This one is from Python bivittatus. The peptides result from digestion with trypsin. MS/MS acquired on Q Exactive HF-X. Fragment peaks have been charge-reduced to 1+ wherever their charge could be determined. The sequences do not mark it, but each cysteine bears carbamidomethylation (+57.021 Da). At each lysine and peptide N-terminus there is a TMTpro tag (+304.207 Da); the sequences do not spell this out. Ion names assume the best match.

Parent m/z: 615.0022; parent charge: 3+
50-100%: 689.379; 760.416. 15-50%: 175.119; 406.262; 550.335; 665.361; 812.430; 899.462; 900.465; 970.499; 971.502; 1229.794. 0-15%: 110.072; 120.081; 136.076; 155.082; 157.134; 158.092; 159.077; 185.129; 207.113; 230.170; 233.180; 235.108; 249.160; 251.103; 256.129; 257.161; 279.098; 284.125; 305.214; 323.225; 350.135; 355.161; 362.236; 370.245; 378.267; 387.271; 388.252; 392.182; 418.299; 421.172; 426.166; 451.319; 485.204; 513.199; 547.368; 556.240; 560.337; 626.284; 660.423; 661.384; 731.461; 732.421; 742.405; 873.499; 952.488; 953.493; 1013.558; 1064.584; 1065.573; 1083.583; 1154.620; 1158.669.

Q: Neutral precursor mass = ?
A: First m/z − 1.00728, then × 3: 1841.985 Da.

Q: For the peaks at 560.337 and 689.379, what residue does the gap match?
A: They sit 129.042 apart, and that matches glutamate (E) (residue mass 129.043).

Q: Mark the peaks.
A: 120.081 = imm F, 136.076 = imm Y, 155.082 = PG internal, 157.134 = AL-CO internal, 158.092 = y1-NH3, 159.077 = AS internal, 175.119 = y1, 185.129 = AL internal, 207.113 = SF-CO internal, 235.108 = SF internal, 251.103 = DY-CO internal, 257.161 = y2-NH3, 279.098 = DY internal, 284.125 = PGE internal, 305.214 = tag ion, 350.135 = SFD internal, 355.161 = PGEA internal, 370.245 = y3-NH3, 378.267 = a1, 387.271 = y3, 392.182 = DYI internal, 406.262 = b1, 421.172 = ASFD internal, 426.166 = FDY internal, 513.199 = SFDY internal, 550.335 = y4, 560.337 = b3, 661.384 = a4, 665.361 = y5, 689.379 = b4, 732.421 = a5, 742.405 = b5-H2O, 760.416 = b5, 812.430 = y6, 873.499 = b6, 899.462 = y7, 952.488 = y8-H2O, 970.499 = y8, 1013.558 = b8-H2O, 1065.573 = y9-H2O, 1083.583 = y9, 1154.620 = y10

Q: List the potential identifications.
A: TPGEALASFDYIVR
Est. probability: 0.99